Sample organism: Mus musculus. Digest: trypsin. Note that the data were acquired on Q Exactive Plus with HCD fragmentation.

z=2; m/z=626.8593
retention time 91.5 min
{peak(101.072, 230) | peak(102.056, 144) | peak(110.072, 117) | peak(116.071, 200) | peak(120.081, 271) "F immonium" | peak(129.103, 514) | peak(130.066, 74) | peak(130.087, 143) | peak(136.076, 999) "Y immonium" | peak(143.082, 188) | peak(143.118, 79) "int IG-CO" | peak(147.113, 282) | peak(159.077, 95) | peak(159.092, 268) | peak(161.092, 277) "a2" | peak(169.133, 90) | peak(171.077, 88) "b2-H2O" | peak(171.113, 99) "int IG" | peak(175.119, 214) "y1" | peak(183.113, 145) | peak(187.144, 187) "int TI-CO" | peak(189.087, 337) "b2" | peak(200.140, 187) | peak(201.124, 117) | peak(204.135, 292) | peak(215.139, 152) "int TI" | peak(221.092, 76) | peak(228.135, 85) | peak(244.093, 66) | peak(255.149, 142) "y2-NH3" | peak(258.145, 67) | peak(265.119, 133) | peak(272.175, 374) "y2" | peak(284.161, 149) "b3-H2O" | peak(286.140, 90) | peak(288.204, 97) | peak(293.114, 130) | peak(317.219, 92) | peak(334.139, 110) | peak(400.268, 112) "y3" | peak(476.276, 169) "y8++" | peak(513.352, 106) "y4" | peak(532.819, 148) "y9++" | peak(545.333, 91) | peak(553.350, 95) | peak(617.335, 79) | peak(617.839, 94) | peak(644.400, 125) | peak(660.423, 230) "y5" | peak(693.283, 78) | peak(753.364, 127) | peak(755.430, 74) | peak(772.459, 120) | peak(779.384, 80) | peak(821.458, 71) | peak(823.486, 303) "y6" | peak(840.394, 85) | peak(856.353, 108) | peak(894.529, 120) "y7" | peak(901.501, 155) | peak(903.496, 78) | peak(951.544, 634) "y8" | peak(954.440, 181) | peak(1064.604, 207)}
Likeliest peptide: STIGAYFLKPR, 99%
PTMs: none; Theoretical neutral mass: 1251.6976 Da; Cleavages seen: 9 of 10; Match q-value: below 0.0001; Protein's organism: Mus musculus; Stretches of unproven order: S1-T2